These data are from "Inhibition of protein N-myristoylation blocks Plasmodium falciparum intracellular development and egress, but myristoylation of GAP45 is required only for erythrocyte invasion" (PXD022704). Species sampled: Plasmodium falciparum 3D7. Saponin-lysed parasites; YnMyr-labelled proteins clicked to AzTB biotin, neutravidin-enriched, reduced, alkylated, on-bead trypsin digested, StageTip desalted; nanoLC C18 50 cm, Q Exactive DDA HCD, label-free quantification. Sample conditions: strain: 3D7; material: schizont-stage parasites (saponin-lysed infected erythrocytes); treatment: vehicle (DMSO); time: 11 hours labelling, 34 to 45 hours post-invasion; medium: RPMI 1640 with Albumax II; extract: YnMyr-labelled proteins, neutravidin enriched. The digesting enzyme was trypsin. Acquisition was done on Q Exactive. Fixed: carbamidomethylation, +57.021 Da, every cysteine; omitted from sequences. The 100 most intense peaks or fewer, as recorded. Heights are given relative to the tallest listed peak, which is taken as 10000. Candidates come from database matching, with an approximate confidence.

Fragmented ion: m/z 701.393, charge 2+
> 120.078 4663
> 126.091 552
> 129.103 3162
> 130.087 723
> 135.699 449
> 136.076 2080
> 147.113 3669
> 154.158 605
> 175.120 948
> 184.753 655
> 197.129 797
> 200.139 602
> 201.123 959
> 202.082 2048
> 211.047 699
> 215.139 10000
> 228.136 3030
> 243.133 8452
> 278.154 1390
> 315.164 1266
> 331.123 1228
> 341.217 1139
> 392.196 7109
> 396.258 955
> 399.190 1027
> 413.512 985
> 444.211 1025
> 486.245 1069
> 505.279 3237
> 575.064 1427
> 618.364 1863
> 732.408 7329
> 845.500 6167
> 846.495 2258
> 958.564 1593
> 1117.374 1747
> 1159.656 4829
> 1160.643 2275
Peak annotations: 129.103 [y1-H2O]; 130.087 [y1-NH3]; 147.113 [y1]; 200.139 [internal NL-CO]; 202.082 [internal SN]; 215.139 [a2]; 228.136 [internal NL]; 243.133 [b2]; 278.154 [y2]; 315.164 [internal SNL]; 331.123 [internal ESN]; 341.217 [internal NLL]; 392.196 [y3]; 444.211 [b4]; 505.279 [y4]; 618.364 [y5]; 732.408 [y6]; 845.500 [y7]; 958.564 [y8]; 1159.656 [y10]
Best match: IESNLLNILNMK - 99%
PTMs: none
Monoisotopic mass: 1400.7697 Da
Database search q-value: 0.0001
Observed mass: 1400.771 Da
Stretches of unproven order: I1-E2, S3-N4